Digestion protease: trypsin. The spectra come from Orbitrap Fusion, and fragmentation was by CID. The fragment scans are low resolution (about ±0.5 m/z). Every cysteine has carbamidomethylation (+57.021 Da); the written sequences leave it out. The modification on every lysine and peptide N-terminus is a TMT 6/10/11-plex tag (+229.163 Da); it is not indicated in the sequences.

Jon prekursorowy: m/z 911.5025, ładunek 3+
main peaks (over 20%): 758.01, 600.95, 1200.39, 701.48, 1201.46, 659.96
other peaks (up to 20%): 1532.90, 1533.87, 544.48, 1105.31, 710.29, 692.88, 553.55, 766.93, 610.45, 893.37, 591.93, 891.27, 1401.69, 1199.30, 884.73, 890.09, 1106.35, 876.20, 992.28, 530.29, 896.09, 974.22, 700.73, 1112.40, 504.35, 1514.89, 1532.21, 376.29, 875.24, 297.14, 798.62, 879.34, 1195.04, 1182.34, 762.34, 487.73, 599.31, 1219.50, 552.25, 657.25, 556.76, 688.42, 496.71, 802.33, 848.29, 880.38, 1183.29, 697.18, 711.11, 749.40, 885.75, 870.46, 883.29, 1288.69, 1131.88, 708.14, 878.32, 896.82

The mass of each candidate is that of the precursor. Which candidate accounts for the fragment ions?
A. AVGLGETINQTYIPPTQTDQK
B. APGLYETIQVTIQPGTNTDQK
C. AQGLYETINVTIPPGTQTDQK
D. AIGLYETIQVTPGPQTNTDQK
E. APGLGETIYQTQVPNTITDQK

Option: C; peptide: AQGLYETINVTIPPGTQTDQK. Looking at matched b and y ions, we get 4 for A, 4 for B, 15 for C, 8 for D and 4 for E.

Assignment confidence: 0.99
Annotation: {"758.01": "b(12)-H2O^2+", "600.95": "y(9)^2+", "1200.39": "y(9)", "701.48": "b(11)-H2O^2+", "1201.46": "y(9) iso1", "659.96": "b(10)^2+", "1105.31": "b(8)", "710.29": "b(11)^2+", "766.93": "b(12)^2+", "891.27": "b(6)", "1401.69": "b(11)-H2O", "1106.35": "b(8) iso1", "992.28": "b(7)"}